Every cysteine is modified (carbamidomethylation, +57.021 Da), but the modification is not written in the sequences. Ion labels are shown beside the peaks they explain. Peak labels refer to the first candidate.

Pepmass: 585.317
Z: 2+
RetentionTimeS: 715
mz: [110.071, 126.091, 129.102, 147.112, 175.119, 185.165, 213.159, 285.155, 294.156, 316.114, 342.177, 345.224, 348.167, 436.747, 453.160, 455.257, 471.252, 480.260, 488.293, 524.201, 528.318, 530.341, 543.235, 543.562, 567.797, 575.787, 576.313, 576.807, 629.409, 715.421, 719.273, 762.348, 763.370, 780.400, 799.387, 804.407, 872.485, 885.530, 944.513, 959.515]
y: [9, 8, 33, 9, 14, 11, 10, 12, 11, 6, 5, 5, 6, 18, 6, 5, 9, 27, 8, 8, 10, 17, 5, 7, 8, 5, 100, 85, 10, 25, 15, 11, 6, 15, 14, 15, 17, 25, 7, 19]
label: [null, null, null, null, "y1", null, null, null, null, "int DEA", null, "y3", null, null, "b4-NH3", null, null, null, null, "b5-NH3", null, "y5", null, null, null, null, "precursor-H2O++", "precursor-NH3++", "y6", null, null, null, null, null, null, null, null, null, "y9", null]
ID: QPDEAVGKVAR
Probability correct: 99%
Explained intensity: 40% | Cleavages seen: 5 of 10 | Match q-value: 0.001 | Taxon: Homo sapiens

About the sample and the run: The biological source of the sample is Homo sapiens. Sample details: material: sperm; extract: acid-extracted protamines, gel bands of protamine 1 and 2. Protease used: trypsin. Instrument: Orbitrap Fusion Lumos.